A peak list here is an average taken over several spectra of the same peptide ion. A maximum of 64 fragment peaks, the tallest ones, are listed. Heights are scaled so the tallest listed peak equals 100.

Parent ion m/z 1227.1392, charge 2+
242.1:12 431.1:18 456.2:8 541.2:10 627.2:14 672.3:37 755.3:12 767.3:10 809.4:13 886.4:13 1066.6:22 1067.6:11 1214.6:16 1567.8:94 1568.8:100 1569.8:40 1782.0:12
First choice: ATEEQLITPWAFSVASGYTLLR, about even
Peak identities: 809.4 is y7, 1066.6 is y10, 1567.8 is y14, 1782.0 is y16, 431.1 is b4, 672.3 is b6, 886.4 is b8, 541.2 is b5-H2O, 767.3 is b7-H2O, 1067.6 is y10 isotope, 1568.8 is y14 isotope

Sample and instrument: Organism(s): Zea mays. These are HCD spectra. The fragment scans are low resolution (about ±0.5 m/z).